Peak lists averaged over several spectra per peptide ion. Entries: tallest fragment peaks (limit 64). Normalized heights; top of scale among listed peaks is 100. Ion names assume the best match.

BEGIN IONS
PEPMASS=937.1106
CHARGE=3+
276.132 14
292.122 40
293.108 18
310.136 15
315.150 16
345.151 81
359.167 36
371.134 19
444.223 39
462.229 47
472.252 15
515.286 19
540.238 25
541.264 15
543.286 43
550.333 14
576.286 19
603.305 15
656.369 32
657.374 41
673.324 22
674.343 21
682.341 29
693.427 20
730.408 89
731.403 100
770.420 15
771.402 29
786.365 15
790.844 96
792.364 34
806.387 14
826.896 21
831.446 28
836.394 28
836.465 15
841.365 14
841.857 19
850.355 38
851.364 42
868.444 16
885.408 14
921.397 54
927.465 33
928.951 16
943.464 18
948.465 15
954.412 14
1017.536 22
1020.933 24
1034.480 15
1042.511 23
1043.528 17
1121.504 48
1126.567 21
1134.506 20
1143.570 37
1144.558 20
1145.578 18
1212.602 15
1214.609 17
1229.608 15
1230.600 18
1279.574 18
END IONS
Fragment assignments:
- y4, 540.238
- y6 +YF, 850.355
- y7 +A, 921.397
- y8 +L, 1034.480
- y9 +S, 1121.504
- y11 +SA, 1279.574
- y14(2+) +PGM(+15.99), 790.844
- y15(2+) +T, 841.365
- b3 +VVC(+57.02), 359.167
- b4 +L, 472.252
- b5 +A, 543.286
- b6 +I, 656.369
- b7 +N, 770.420
- b12, 1229.608
- y18-NH3(2+), 954.412
- a5, 515.286
- internal C(+57.02)LA, 345.151
- internal VC(+57.02)LA, 444.223
- y15(2+) isotope, 841.857
- b12 isotope, 1230.600
Interpretation: VVC(+57.02)LAINN(+0.98)GVSTPGM(+15.99)SASLAYFDSYR
Confidence in the match: likely, 80%
Other possibilities: VVC(+57.02)LAIN(+0.98)NGVSTPGM(+15.99)SASLAYFDSYR (unlikely, 20%)

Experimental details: Organism: Zea mays. MS2 fragmentation method: CID.